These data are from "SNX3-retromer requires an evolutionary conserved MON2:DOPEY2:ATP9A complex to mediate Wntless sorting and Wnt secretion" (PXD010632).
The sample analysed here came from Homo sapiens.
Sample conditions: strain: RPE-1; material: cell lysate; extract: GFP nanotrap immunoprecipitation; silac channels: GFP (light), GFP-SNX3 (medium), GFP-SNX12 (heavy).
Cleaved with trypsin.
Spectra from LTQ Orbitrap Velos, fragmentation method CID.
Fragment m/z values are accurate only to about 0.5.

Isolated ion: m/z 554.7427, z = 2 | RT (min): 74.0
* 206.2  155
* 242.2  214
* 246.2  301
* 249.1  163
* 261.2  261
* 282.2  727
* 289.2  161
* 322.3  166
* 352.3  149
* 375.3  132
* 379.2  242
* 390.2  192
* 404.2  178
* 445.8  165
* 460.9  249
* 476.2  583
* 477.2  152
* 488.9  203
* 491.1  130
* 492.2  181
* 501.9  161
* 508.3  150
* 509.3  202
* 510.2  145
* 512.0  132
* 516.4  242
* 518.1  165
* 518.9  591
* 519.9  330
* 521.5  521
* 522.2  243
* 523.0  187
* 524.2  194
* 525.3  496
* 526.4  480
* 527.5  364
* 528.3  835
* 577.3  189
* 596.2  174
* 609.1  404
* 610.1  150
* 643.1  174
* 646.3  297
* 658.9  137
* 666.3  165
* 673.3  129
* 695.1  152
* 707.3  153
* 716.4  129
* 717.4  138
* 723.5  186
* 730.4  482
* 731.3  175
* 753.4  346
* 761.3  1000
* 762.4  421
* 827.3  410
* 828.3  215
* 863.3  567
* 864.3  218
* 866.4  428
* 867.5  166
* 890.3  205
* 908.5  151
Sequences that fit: {"AFC[Carbamidomethyl]GFEDPR[Label:13C(6)15N(4)]": 0.99}
Mods: carbamidomethylation on C3 and a heavy SILAC label on R9 | Monoisotopic mass: 1107.4683 Da | Backbone bonds with an ion: 4 of 8 | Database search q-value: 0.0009 | Protein match: Plectin (PLEC, Q15149) | Residues: 4492-4500 | Taxon: Homo sapiens | Residues the ladder does not order: A1-F2, F5-D7, P8-R9
Peak identities: 282.2 [y2], 673.3 [y5], 730.4 [y6], 890.3 [y7], 445.8 [y7^2], 379.2 [b3], 827.3 [b7], 509.3 [y4-17], 731.3 [y6 M+1], 828.3 [b7 M+1]